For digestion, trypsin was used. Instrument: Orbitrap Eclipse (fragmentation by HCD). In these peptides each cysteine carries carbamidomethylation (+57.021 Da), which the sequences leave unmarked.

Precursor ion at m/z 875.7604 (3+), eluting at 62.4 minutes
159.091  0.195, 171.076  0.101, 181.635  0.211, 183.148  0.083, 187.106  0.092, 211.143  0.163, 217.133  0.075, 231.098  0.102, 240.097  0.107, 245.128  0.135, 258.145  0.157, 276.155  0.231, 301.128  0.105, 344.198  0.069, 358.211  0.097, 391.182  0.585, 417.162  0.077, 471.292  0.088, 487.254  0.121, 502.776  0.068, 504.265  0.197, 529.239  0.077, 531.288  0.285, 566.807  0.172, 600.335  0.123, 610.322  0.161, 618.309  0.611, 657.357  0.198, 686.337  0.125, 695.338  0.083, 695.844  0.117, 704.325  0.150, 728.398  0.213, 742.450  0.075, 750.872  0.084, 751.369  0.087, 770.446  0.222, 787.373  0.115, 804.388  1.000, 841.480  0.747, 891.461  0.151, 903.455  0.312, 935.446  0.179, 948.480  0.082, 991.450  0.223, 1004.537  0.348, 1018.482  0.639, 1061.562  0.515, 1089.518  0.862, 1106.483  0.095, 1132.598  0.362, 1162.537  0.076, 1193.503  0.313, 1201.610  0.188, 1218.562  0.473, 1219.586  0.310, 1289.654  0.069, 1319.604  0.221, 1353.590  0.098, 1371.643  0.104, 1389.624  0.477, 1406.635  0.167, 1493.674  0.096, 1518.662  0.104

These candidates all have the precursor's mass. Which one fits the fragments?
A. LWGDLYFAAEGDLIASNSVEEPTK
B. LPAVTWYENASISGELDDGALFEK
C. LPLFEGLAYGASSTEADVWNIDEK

The answer is C. Matched b and y ions: 1 for A, 3 for B and 21 for C.

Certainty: confident
Ion assignments: Imm-W (159.091), a2 (183.148), b2 (211.143), int TE (231.098), y2-H2O (258.145), y2 (276.155), int WN (301.128), int PLF (358.211), y3 (391.182), int TEAD (417.162), b4 (471.292), int PLFE (487.254), y4 (504.265), int WNID (529.239), b5 (600.335), y5 (618.309), b6 (657.357), a7 (742.450), b7 (770.446), y6 (804.388), b8 (841.480), y7 (903.455), b9 (1004.537), y8 (1018.482), b10 (1061.562), y9 (1089.518), b11 (1132.598), b12-H2O (1201.610), y10 (1218.562), y11 (1319.604), y12-NH3 (1389.624), y12 (1406.635), y13 (1493.674)